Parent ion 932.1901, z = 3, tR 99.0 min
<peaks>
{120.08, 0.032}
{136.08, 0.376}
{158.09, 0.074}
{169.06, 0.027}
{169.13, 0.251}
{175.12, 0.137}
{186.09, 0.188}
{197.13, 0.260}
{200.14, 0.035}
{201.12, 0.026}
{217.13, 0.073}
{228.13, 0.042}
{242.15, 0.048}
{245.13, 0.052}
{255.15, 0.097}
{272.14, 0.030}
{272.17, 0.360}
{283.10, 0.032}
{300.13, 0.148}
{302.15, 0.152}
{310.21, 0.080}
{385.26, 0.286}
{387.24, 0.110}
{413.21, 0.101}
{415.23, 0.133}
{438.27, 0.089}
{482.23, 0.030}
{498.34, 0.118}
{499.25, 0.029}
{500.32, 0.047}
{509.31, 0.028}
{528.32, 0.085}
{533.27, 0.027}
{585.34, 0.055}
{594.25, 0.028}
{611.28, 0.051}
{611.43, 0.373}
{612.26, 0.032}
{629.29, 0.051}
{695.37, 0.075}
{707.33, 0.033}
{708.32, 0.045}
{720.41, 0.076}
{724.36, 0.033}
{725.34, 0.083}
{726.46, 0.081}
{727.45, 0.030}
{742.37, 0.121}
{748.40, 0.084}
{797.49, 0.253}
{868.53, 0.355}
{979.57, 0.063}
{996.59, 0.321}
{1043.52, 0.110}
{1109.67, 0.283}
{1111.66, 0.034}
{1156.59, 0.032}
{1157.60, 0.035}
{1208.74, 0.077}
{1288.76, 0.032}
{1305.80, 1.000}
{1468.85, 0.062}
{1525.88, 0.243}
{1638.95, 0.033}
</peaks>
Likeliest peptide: NANLSELPFGLLGYPVLQAADILLPR (confident)
Elemental formula: C130H208N32O36
Share of listed intensity explained: 91%
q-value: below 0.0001
Protein: Tryptophan--tRNA ligase (trpS, A0A0B7GX31)
Protein positions: 119-144
Neutral mass: 2793.548 Da
Order taken from the database: N1-A2, S5-E6, P8-G10
Interpreted peaks: 120.08 -> immonium F | 136.08 -> immonium Y | 158.09 -> a(2) | 169.06 -> b(2)-NH3 | 169.13 -> internal PV-CO | 175.12 -> y(1) | 186.09 -> b(2) | 197.13 -> internal PV | 200.14 -> internal NL-CO | 201.12 -> internal LS | 217.13 -> internal PF-CO | 228.13 -> internal NL | 242.15 -> internal LQ | 245.13 -> internal PF | 255.15 -> y(2)-NH3 | 272.14 -> a(3) | 272.17 -> y(2) | 283.10 -> b(3)-NH3 | 300.13 -> b(3) | 302.15 -> internal PFG | 310.21 -> internal PVL | 385.26 -> y(3) | 413.21 -> b(4) | 415.23 -> internal LPFG | 438.27 -> internal PVLQ | 498.34 -> y(4) | 509.31 -> internal PVLQA | 528.32 -> internal PFGLL | 585.34 -> internal PFGLLG | 611.28 -> b(6)-H2O | 611.43 -> y(5) | 612.26 -> b(6)-NH3 | 629.29 -> b(6) | 724.36 -> b(7)-H2O | 725.34 -> b(7)-NH3 | 726.46 -> y(6) | 742.37 -> b(7) | 797.49 -> y(7) | 868.53 -> y(8) | 979.57 -> y(9)-NH3 | 996.59 -> y(9) | 1043.52 -> b(10) | 1109.67 -> y(10) | 1208.74 -> y(11) | 1288.76 -> y(12)-NH3 | 1305.80 -> y(12) | 1468.85 -> y(13) | 1525.88 -> y(14) | 1638.95 -> y(15)

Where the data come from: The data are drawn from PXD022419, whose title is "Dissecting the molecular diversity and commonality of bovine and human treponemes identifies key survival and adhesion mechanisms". Sample conditions: material: cell pellet. Digestion protease: trypsin. Data acquired on Q Exactive.